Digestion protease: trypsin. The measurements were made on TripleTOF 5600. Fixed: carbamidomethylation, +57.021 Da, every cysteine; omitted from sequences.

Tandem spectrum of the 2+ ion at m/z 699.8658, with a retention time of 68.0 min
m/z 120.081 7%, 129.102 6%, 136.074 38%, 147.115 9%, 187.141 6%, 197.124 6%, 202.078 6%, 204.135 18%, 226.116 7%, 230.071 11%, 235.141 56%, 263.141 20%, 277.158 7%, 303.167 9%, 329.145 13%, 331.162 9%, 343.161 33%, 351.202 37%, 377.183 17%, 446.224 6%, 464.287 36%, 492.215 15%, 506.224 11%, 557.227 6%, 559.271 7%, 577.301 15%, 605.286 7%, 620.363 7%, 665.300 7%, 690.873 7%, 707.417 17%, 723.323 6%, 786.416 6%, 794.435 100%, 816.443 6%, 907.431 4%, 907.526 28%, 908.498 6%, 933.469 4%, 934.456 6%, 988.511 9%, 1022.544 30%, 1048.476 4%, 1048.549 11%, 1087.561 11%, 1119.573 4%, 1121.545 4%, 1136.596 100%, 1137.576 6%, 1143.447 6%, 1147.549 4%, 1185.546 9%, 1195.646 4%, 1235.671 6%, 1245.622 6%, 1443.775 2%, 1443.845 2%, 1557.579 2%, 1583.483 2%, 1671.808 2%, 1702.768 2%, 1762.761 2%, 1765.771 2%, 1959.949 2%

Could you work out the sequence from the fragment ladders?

The precursor has m/z 699.8658 and charge 2+, which gives a neutral mass of 1397.717 Da.

y ions in order from the C-terminus, measured from water plus a proton (19.018):
y1 147.115: +128.097 = K
y2 204.135: +57.020 = G
y3 351.202: +147.067 = F
y4 464.287: +113.085 = L/I
y(n) 707.417: +243.130 = a gap (could be D + K, or R + S, in either order)
y(n) 794.435: +87.018 = S
y(n) 907.526: +113.091 = L/I
y(n) 1022.544: +115.018 = D
y(n) 1136.596: +114.052 = N
y(n) 1235.671: +99.075 = V
From the last y ion up to MH+: 163.05 = Y

The b series is read from the N-terminus and starts from a proton (1.007):
b2 263.141: +262.134 = a gap (could be V + Y, in either order)
b3 377.183: +114.042 = N
b4 492.215: +115.032 = D
b5 605.286: +113.071 = L/I

Combined: YVNDLS[243.130 Da]LFGK. These steps give only the mass of each gap. L = Leu or Ile.

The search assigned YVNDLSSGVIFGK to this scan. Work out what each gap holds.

The gap of 243.130 is SGV, calculated 243.122.
Calculated mass 1397.719 Da; observed 1397.717 Da.

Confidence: confident
Peak annotations:
ion	m/z
y1 +K	147.115
y2 +G	204.135
y3 +F	351.202
y4 +I	464.287
y7 +SGV	707.417
y8 +S	794.435
y9 +L	907.526
y10 +D	1022.544
y11 +N	1136.596
y12 +V	1235.671
b2 +YV	263.141
b3 +N	377.183
b4 +D	492.215
b5 +L	605.286
b10	1048.549
y1-H2O	129.102
y11-NH3	1119.573
a2	235.141
a5	577.301
precursor-H2O++	690.873
int VND	329.145
int SSGV	331.162
int NDL	343.161
F immonium	120.081
Y immonium	136.074